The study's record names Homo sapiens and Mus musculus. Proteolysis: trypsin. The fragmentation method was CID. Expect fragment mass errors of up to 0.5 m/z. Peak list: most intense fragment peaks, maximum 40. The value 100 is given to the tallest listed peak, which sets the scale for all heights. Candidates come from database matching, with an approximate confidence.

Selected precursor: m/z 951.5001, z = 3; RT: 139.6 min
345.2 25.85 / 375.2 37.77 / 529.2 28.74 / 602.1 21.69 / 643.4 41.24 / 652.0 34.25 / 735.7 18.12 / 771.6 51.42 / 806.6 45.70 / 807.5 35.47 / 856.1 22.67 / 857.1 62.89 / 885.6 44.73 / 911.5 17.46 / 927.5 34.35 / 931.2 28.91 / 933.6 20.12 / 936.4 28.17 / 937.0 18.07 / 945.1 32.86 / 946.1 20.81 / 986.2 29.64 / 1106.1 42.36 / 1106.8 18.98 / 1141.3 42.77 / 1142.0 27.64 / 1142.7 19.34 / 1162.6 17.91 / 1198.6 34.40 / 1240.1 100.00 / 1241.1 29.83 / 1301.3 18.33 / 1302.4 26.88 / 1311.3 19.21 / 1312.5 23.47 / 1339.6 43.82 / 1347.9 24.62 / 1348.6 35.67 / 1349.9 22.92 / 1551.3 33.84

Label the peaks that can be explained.
y3 = 375.2 | y11 = 1141.3 | y13 = 1311.3 | y20^2 = 1106.1 | y21^2 = 1162.6 | y22^2 = 1198.6 | b1 = 345.2 | b3 = 529.2 | b8 = 1302.4 | b8^2 = 652.0 | b10^2 = 735.7 | b11^2 = 771.6 | b12^2 = 806.6 | b16^2 = 986.2 | b21^2 = 1240.1 | b23^2 = 1339.6 | y9-17 = 936.4

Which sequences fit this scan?
#1 [TMT6plex]-DIAITSDK[TMT6plex]PAAAVGMAGSFTDAER (prob. 0.99)

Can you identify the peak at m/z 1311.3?
That peak, m/z 1311.3, is y13: the last 13 residues (AVGMAGSFTDAER), charge 1+.

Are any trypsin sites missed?
There are none.

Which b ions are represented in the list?
b1, b3, b8, b10, b11, b12, b16, b21 and b23.

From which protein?
Kinesin-1 heavy chain (Kif5b, Q61768, Mus musculus), residues 395 to 418.